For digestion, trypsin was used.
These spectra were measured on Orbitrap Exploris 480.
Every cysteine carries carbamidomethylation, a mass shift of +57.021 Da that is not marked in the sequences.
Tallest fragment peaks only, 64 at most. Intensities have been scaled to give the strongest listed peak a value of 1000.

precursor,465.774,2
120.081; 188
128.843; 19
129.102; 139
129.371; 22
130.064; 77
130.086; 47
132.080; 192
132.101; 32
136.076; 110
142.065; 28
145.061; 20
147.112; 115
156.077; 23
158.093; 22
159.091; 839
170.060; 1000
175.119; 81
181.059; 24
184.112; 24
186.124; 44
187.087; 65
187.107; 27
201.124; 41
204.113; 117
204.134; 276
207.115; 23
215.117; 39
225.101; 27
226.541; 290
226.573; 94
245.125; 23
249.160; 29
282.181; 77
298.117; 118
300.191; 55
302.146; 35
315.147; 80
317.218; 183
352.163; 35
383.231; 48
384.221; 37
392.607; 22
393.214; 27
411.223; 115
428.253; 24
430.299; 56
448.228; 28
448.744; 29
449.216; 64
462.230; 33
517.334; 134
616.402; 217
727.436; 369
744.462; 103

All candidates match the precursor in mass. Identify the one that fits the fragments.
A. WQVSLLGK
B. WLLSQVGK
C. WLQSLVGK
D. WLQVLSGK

Answer: A
The counts of b and y ions that match are 8 for A, 3 for B, 3 for C and 3 for D.

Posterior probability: 0.99
Marked peaks: 129.102: y1-H2O, 130.086: y1-NH3, 147.112: y1, 159.091: imm W, 186.124: y2-H2O, 187.107: y2-NH3, 201.124: SL internal, 204.134: y2, 298.117: b2-NH3, 300.191: y3-NH3, 315.147: b2, 317.218: y3, 428.253: QVSL internal, 430.299: y4, 517.334: y5, 616.402: y6, 727.436: y7-NH3, 744.462: y7